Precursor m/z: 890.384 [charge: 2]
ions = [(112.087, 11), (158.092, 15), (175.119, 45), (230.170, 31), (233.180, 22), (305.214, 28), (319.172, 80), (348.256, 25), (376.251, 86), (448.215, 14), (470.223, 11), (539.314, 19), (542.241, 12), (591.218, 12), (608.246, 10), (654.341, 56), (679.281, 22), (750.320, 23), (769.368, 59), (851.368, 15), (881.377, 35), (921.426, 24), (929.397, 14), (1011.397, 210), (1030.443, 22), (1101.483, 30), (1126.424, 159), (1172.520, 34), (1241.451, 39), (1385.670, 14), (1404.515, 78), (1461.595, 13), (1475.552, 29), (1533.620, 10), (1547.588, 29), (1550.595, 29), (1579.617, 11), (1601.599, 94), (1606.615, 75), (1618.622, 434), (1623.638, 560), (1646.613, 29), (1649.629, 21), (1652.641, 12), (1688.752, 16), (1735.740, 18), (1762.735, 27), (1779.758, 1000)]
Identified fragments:
R-NH3 immonium 112.087
y1-NH3 158.092
y1 175.119
tag ion 305.214
y3 319.172
a1 348.256
b1 376.251
y4 448.215
b2 539.314
y5-NH3 591.218
y5 608.246
b3 654.341
y6 679.281
y7 750.320
b4 769.368
y8 851.368
precursor-H2O^2+ 881.377
b5 929.397
y9 1011.397
b6 1030.443
b7 1101.483
y10 1126.424
b8 1172.520
y11 1241.451
y12 1404.515
b10 1461.595
precursor 1779.758
Candidate: [TMTpro]-AYDDC[Carbamidomethyl]TAAC[Carbamidomethyl]EGSR
Estimated confidence: firm
Molecular formula: C64[13C]7H111N19[15N]2O28S2
Monoisotopic mass: 1778.7524 Da
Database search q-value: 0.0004
Source protein: Cartilage-associated protein (CRTAP, A0A9F2KVB1)
Protein's organism: Python bivittatus

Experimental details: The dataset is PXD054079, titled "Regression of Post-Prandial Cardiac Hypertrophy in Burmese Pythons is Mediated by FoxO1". Sample origin: Python bivittatus. Sample conditions: material: heart ventricle tissue; mixed: pooled feeding timepoints (TMT multiplex). Cleavage enzyme: trypsin. The peptides were measured on Q Exactive HF-X. Fragment m/z values are singly charged equivalents where a charge could be assigned, and as recorded otherwise.